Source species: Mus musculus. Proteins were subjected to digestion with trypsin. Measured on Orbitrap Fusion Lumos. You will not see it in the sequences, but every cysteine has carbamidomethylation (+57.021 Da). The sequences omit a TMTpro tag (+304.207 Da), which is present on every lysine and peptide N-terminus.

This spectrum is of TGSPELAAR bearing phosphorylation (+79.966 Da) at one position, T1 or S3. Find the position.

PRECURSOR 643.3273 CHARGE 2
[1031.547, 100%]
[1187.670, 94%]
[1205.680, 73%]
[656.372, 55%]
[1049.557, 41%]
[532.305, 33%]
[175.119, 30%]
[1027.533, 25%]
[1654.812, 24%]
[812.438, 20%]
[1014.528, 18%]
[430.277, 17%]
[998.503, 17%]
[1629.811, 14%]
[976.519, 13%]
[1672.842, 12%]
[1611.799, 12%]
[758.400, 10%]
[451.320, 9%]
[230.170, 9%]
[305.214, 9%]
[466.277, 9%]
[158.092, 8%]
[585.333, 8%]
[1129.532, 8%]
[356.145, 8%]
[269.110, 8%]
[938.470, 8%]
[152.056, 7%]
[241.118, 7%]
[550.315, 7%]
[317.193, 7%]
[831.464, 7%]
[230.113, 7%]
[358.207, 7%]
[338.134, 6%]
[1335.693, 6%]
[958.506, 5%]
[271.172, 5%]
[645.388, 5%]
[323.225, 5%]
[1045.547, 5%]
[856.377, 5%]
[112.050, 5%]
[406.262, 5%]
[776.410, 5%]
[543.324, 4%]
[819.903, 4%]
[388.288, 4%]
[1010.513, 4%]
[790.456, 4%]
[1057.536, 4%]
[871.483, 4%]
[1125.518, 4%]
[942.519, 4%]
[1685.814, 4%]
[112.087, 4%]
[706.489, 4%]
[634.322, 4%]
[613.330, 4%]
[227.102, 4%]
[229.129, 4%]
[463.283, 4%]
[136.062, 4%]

The answer is S3, corresponding to TGS[Phospho]PELAAR. It is S3, and not T1, that fits b_1 at 406.262 and b_2 at 463.283.

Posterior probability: 0.99
Annotated peaks: 112.09 [imm(R-NH3)]; 158.09 [y_1-NH3]; 175.12 [y_1]; 229.13 [y_2-NH3]; 305.21 [intact tag]; 317.19 [y_3]; 406.26 [b_1]; 430.28 [y_4]; 463.28 [b_2]; 532.31 [b_3-H3PO4]; 634.32 [precursor-H2O²⁺]; 656.37 [y_6]; 758.40 [b_5-H3PO4]; 856.38 [b_5]; 871.48 [b_6-H3PO4]; 942.52 [b_7-H3PO4]